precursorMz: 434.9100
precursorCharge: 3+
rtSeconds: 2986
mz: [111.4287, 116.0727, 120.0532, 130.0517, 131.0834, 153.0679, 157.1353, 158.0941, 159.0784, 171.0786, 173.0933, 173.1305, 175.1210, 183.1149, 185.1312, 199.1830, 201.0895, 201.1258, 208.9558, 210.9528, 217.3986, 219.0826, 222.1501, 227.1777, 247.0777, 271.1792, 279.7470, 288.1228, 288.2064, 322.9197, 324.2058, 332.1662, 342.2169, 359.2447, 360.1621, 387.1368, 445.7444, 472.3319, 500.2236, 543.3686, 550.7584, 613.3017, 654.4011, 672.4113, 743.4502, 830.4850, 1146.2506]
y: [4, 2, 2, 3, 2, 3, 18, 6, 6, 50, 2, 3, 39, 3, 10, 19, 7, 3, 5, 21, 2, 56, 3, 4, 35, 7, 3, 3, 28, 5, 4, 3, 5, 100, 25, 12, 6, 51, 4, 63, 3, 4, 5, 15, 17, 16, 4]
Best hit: DMILSAEALALR
P(correct): 99%
Modifications: none
Monoisotopic mass: 1301.7013 Da
Mass error: +5.2 ppm
Share of listed intensity explained: 80%
Backbone bonds with an ion: 10 of 11
Protein match: Nuclear receptor subfamily 1 group I member 3 (NR1I3, Q14994)
Protein positions: 79-90
Species: Homo sapiens
Neutral mass: 1301.708 Da
Residues whose order the peaks leave open: D1-M2
Explained peaks:
mz,ion
131.0834,internal-SA-CO
157.1353,internal-AL-CO
158.0941,y(1)-NH3
159.0784,internal-SA
173.0933,internal-AE-CO
173.1305,internal-LS-CO
175.1210,y(1)
183.1149,internal-LS-H2O
185.1312,internal-AL
199.1830,internal-IL-CO
201.0895,internal-AE
201.1258,internal-LS
219.0826,a(2)
227.1777,internal-IL
247.0777,b(2)
271.1792,y(2)-NH3
288.1228,internal-SAE
288.2064,y(2)
332.1662,a(3)
342.2169,y(3)-NH3
359.2447,y(3)
360.1621,b(3)
472.3319,y(4)
543.3686,y(5)
654.4011,y(6)-H2O
672.4113,y(6)
743.4502,y(7)
830.4850,y(8)

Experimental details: The sample derives from Homo sapiens. Proteins were cut into peptides with trypsin. How were the ions fragmented? By HCD.